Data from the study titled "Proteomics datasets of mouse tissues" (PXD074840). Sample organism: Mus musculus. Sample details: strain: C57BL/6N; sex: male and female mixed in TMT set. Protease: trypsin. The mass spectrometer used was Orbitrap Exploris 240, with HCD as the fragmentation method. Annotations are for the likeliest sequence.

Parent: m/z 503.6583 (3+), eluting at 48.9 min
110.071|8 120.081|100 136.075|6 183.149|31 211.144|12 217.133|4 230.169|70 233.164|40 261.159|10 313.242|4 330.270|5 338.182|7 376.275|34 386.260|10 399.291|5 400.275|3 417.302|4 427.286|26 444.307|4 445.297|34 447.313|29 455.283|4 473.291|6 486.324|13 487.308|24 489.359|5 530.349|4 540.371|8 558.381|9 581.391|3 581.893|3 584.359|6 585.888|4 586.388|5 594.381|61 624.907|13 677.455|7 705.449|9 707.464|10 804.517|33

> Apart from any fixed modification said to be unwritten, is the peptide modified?
Yes, list a TMT 6/10/11-plex tag on K4 and a TMT 6/10/11-plex tag on K9.

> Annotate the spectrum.
376.275: y_1
447.313: y_2
594.381: y_3
707.464: y_4
804.517: y_5
581.391: y_6++
624.907: y_7++
261.159: b_2
705.449: b_4
233.164: a_2
677.455: a_4
183.149: internal-PI-CO
211.144: internal-PI
417.302: internal-SK(tmt)-CO
427.286: internal-SK(tmt)-H2O
445.297: internal-SK(tmt)
540.371: internal-LSK(tmt)-H2O
558.381: internal-LSK(tmt)
120.081: imm. F
230.169: tag ion
581.893: y_6++ iso1

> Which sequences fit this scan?
FLSK(tmt)PIFAK(tmt), high, 99%

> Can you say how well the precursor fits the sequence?
The calculated value is m/z 503.6583, and the resulting error is -0.1 ppm.